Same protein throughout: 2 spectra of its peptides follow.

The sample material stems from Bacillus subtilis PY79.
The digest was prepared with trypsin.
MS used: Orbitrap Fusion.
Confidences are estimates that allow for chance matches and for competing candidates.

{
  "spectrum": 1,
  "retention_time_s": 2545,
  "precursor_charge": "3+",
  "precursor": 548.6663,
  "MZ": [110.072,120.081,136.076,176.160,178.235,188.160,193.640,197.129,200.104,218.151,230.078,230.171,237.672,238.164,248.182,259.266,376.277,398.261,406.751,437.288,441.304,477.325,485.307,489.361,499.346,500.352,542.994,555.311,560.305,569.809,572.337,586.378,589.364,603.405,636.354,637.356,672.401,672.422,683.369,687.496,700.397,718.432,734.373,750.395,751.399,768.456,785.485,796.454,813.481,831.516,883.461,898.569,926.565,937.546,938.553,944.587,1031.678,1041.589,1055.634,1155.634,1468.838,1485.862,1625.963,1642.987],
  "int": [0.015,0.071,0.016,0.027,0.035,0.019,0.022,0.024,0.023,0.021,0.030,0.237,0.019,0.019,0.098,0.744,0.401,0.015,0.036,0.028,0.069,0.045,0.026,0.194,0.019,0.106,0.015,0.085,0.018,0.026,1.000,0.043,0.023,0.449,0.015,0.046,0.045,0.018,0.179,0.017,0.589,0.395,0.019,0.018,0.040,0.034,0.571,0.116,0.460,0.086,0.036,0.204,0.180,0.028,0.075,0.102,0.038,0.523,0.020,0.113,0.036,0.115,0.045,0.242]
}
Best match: (+229.16)-RADQLIDNIK(+229.16) (almost certain)
Annotated peaks: 376.277 y1 | 489.361 y2 | 603.405 y3 | 718.432 y4 | 831.516 y5 | 193.640 b1++ | 572.337 b3 | 700.397 b4 | 813.481 b5 | 926.565 b6 | 1041.589 b7 | 1155.634 b8 | 586.378 y3-NH3 | 1055.634 y7-NH3 | 555.311 b3-NH3 | 683.369 b4-NH3 | 796.454 b5-NH3 | 569.809 b8-NH3++ | 672.401 a4 | 785.485 a5 | 898.569 a6 | 542.994 precursor-NH3+++ | 230.078 DN internal | 230.171 whole tag

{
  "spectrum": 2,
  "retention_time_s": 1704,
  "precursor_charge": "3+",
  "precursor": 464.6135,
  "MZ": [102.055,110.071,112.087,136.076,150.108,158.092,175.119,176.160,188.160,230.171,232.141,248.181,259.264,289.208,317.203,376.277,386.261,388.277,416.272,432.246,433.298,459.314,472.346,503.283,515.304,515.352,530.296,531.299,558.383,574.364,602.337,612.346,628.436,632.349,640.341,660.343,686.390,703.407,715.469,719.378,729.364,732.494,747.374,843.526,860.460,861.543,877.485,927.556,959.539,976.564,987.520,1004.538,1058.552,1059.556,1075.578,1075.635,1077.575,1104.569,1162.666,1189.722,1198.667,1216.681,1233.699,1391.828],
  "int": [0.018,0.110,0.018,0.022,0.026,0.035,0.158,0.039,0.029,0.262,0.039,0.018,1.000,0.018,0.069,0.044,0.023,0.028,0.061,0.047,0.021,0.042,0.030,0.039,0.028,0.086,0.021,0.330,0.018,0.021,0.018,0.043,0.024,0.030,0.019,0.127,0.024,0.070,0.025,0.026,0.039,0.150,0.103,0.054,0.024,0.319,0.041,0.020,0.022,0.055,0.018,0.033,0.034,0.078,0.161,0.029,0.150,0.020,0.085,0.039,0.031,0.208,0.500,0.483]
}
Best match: (+229.16)-SVDESLK(+229.16)R (almost certain)
Annotated peaks: 175.119 y1 | 732.494 y4 | 861.543 y5 | 976.564 y6 | 1075.635 y7 | 317.203 b1 | 416.272 b2 | 531.299 b3 | 660.343 b4 | 747.374 b5 | 860.460 b6 | 158.092 y1-NH3 | 515.352 y2-NH3 | 628.436 y3-NH3 | 715.469 y4-NH3 | 843.526 y5-H2O | 959.539 y6-NH3 | 729.364 b5-H2O | 289.208 a1 | 388.277 a2 | 632.349 a4 | 719.378 a5 | 1391.828 precursor | 558.383 SLK(+229.16) internal | 102.055 Imm-E | 112.087 Imm-R-NH3 | 230.171 whole tag

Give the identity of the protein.
Aldo-keto reductase IolS (iolS, P46336).

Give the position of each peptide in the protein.
SVDESLKR (106-113), RADQLIDNIK (282-291).

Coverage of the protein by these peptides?
The covered part amounts to 18 of 310 residues (6%).